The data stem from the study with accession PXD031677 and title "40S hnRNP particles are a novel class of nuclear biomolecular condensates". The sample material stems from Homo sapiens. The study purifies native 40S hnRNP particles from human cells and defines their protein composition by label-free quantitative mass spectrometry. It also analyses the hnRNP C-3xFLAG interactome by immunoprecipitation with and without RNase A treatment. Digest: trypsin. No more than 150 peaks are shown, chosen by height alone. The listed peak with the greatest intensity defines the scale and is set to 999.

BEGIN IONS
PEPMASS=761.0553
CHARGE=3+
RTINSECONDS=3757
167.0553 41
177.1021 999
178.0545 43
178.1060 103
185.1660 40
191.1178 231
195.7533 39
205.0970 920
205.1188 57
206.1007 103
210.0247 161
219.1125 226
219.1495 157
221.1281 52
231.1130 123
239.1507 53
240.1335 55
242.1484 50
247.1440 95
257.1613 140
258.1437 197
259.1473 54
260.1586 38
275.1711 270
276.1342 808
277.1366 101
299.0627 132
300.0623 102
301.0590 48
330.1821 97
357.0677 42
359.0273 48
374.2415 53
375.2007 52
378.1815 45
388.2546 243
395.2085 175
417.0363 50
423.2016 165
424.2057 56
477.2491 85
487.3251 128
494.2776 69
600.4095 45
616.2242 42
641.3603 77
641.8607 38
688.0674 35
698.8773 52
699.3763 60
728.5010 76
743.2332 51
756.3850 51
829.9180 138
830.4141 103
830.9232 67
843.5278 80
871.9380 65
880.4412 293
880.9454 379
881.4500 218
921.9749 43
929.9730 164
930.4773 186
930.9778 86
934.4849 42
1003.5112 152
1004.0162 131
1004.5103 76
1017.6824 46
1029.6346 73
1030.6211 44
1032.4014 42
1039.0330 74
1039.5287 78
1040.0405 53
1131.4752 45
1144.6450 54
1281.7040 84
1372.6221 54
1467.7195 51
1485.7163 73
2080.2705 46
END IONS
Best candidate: GFAFVTFDDHDSVDKIVIQK - 99%
Formula: C105H157N25O32
Precursor mass error: +0.6 ppm
Explained intensity: 79%
Backbone bonds with an ion: 16 of 19
Peak labels: 177.10 (a2) | 205.10 (b2) | 276.13 (b3) | 880.95 (y15^2 M+1) | 880.44 (y15^2) | 275.17 (y2) | 388.25 (y3) | 191.12 (internal FA-CO) | 219.11 (internal FA) | 881.45 (y15^2 M+2) | 258.14 (y2-NH3) | 930.48 (y16^2 M+1) | 395.21 (a4) | 423.20 (b4) | 929.97 (y16^2) | 219.15 (internal FV-CO) | 1003.51 (y17^2) | 257.16 (y2-H2O) | 829.92 (y14^2) | 1004.02 (y17^2 M+1) | 487.33 (y4) | 178.11 (a2 M+1) | 206.10 (b2 M+1) | 830.41 (y14^2 M+1) | 277.14 (b3 M+1) | 247.14 (internal FV) | 930.98 (y16^2 M+2) | 1281.70 (y11) | 843.53 (y7) | 1039.53 (y18^2 M+1) | 641.36 (y11^2) | 728.50 (y6) | 1004.51 (y17^2 M+2) | 1039.03 (y18^2) | 1029.63 (y9) | 830.92 (y14^2 M+2) | 871.94 (y15-NH3^2) | 699.38 (y12^2 M+1) | 424.21 (b4 M+1) | 259.15 (y2-NH3 M+1) | 1144.65 (y10) | 698.88 (y12^2) | 756.39 (y13^2) | 242.15 (internal IQ) | 600.41 (y5) | 641.86 (y11^2 M+1)